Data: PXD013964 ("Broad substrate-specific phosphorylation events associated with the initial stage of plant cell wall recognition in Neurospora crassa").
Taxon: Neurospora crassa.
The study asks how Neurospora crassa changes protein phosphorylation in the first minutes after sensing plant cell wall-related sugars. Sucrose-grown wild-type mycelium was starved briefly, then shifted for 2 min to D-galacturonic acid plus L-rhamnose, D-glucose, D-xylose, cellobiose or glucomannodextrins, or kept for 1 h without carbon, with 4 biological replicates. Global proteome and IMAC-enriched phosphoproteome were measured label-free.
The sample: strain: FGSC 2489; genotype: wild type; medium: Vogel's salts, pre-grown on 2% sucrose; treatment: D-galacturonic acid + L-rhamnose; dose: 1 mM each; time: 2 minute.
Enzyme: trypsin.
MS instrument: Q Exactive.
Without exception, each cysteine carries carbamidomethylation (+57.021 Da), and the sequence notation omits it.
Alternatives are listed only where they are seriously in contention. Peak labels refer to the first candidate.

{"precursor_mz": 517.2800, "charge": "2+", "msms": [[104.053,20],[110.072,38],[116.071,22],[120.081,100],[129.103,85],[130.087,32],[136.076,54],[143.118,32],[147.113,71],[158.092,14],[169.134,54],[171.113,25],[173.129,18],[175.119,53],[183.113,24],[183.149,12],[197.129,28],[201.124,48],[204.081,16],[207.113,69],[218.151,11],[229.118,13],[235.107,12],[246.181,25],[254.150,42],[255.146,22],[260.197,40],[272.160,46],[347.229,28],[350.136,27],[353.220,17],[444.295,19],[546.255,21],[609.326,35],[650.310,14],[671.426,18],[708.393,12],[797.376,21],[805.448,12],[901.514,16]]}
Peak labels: y1 (147.113), y2 (260.197), y5 (609.326), y6 (708.393), y7 (805.448), b2 (229.118), y1-H2O (129.103), y1-NH3 (130.087), a2 (201.124), int(YAD) (350.136), int(PVYAD) (546.255), immonium Y (136.076)
Top hit: LDPVYADLK 99%
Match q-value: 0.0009; Protein: Acetyl-CoA carboxylase (NCU08535, Q7SBL5); Protein's organism: Neurospora crassa